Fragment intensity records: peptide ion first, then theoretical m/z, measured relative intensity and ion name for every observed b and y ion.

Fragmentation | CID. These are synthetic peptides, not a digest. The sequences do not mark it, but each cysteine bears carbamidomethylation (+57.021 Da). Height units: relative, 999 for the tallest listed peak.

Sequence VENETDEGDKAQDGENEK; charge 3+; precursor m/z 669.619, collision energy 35
890.385 | 999 = y(8)
691.289 | 190 = y(6)
229.118 | 160 = b(2)
576.262 | 150 = y(5)
717.803 | 140 = y(13)++
954.391 | 130 = y(17)++
819.348 | 110 = y(7)
567.257 | 80 = y(10)++
658.784 | 60 = b(12)++
716.297 | 50 = b(13)++
594.754 | 40 = b(11)++
390.198 | 30 = y(3)
660.289 | 30 = y(12)++
817.321 | 30 = b(7)
410.178 | 20 = y(7)++
519.241 | 20 = y(4)
559.236 | 20 = b(10)++
595.768 | 20 = y(11)++
768.326 | 20 = y(14)++
832.848 | 20 = y(15)++
1188.501 | 20 = b(11)
276.155 | 10 = y(2)
445.696 | 10 = y(8)++
809.329 | 10 = b(15)++
930.872 | 10 = b(17)++
1117.464 | 10 = b(10)

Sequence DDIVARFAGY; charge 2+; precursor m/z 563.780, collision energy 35
684.346 | 999 = y(6)
888.457 | 957 = b(8)
783.415 | 925 = y(7)
344.145 | 484 = b(3)
239.103 | 379 = y(2)
443.214 | 379 = b(4)
448.753 | 337 = y(8)++
514.251 | 326 = b(5)
945.479 | 315 = b(9)
613.309 | 294 = y(5)
670.352 | 263 = b(6)
506.267 | 252 = y(9)++
457.208 | 221 = y(4)
817.420 | 200 = b(7)
182.081 | 126 = y(1)
896.499 | 126 = y(8)
473.243 | 116 = b(9)++
444.732 | 105 = b(8)++
231.061 | 63 = b(2)
310.140 | 53 = y(3)
342.677 | 32 = y(6)++
392.211 | 32 = y(7)++

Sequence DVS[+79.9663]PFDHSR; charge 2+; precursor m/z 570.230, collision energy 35
463.182 | 999 = y(7)++
512.716 | 749 = y(8)++
758.358 | 480 = y(6)
379.683 | 310 = y(6)++
382.101 | 150 = b(3)
399.210 | 130 = y(3)
514.237 | 100 = y(4)
262.151 | 50 = y(2)
331.156 | 50 = y(5)++
483.174 | 50 = b(8)++
661.305 | 50 = y(5)
439.658 | 40 = b(7)++
925.356 | 40 = y(7)
175.119 | 30 = y(1)
215.103 | 30 = b(2)
479.154 | 30 = b(4)
741.249 | 30 = b(6)
878.308 | 30 = b(7)
626.222 | 20 = b(5)
965.340 | 20 = b(8)